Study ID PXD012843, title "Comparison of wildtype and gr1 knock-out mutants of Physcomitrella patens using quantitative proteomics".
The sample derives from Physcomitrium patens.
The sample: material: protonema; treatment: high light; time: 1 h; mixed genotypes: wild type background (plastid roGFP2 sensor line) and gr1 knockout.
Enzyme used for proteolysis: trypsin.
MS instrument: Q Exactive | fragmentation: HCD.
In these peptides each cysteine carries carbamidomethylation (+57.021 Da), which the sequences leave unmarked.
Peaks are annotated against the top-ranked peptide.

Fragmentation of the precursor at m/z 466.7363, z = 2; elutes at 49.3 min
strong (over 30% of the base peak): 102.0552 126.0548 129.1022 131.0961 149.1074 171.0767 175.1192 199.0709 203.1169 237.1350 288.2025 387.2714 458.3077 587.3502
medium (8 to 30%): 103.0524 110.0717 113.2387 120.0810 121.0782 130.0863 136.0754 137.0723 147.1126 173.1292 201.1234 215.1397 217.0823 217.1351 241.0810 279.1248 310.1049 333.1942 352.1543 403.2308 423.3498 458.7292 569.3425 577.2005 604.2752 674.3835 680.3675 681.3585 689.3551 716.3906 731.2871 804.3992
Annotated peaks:
  175.1192 y(1)
  288.2025 y(2)
  387.2714 y(3)
  458.3077 y(4)
  587.3502 y(5)
  716.3906 y(6)
  217.0823 b(2)
  569.3425 y(5)-H2O
  199.0709 b(2)-H2O
  102.0552 a(1)
Leading candidate: ESEEAVIR
Estimated probability: 99%
Other contenders: none
PTMs: none
Molecular formula: C38H65N11O16
Explained intensity: 41%
Order not fixed by the main ion series: E1-S2